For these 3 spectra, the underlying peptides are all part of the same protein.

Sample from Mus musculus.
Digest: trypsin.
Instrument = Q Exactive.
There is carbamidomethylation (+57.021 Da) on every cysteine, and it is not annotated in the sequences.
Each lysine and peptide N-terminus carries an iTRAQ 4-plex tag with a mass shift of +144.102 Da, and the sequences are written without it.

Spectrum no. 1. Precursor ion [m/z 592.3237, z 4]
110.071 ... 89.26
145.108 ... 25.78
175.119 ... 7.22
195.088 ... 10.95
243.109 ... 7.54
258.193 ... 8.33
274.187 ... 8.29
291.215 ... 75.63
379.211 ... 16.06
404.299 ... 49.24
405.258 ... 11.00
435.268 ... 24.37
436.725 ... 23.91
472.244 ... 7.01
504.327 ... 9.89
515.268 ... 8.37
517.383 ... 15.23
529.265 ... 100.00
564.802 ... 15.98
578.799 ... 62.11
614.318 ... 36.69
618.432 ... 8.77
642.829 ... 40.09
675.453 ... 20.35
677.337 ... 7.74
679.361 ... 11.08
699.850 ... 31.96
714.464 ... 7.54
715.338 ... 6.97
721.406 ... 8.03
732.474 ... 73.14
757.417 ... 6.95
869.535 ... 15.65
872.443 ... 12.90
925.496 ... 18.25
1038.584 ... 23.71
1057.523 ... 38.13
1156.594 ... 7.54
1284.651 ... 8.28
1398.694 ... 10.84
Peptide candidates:
1. IMRPDDANVAGNVHGGTILK - 99%
Ion assignments: {"110.071": "Imm-H", "145.108": "whole tag", "195.088": "int(HG)", "243.109": "int(AGN)", "258.193": "b1", "274.187": "y1-NH3", "291.215": "y1", "379.211": "b5++", "404.299": "y2", "435.268": "y7++", "436.725": "b6++", "472.244": "b7++", "517.383": "y3", "529.265": "b8++", "578.799": "b9++", "614.318": "b10++", "618.432": "y4", "642.829": "b11++", "675.453": "y5", "699.850": "b12++", "714.464": "y6-H2O", "732.474": "y6", "757.417": "b5", "869.535": "y7", "872.443": "b6", "1057.523": "b8", "1156.594": "b9", "1284.651": "b11", "1398.694": "b12"}

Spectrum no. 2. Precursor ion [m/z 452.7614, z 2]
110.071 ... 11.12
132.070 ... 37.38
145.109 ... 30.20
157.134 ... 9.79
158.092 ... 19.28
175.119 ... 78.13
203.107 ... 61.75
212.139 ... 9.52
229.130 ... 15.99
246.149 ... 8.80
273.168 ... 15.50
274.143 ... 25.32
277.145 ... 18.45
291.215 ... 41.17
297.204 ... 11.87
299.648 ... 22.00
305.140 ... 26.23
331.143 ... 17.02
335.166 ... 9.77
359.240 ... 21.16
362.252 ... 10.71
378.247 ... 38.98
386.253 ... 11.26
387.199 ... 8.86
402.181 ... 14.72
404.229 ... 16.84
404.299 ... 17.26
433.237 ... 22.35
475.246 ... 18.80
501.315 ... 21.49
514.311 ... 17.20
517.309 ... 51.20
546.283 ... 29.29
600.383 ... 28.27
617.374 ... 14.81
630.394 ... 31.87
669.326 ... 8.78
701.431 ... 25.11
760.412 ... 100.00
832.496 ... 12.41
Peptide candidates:
1. CVAALAR - 98%
Ion assignments: {"145.109": "whole tag", "158.092": "y1-NH3", "175.119": "y1", "229.130": "y2-NH3", "277.145": "a1", "305.140": "b1", "359.240": "y3", "475.246": "b3", "501.315": "y5", "546.283": "b4", "600.383": "y6"}

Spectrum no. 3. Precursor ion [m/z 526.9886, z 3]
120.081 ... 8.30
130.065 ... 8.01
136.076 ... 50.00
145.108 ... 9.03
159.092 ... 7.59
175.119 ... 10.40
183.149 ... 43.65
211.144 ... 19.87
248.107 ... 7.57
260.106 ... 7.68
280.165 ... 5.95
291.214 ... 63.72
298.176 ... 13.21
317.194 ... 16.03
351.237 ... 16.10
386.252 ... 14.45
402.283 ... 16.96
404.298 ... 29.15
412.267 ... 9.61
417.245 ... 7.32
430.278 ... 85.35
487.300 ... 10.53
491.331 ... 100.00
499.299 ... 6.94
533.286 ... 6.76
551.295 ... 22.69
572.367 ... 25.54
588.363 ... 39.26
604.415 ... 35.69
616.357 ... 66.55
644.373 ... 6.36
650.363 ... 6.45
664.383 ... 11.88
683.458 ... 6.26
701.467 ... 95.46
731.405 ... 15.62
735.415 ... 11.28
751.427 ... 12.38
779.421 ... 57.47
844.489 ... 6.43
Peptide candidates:
1. ATLWYVPLSLK - 99%
Ion assignments: {"136.076": "Imm-Y", "145.108": "whole tag", "159.092": "Imm-W", "183.149": "int(PL-CO)", "211.144": "int(PL)", "280.165": "int(PLS-H2O)", "291.214": "y1", "298.176": "int(PLS)", "317.194": "b2", "351.237": "y5++", "402.283": "a3", "404.298": "y2", "412.267": "b3-H2O", "430.278": "b3", "491.331": "y3", "588.363": "a4", "604.415": "y4", "616.357": "b4", "683.458": "y5-H2O", "701.467": "y5", "751.427": "a5", "779.421": "b5"}

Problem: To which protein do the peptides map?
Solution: Cytosolic acyl coenzyme A thioester hydrolase (Acot7, Q91V12).

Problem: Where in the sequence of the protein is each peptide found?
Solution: IMRPDDANVAGNVHGGTILK (60-79), CVAALAR (101-107), ATLWYVPLSLK (159-169).

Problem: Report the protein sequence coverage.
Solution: They cover 38 of 381 residues (10%).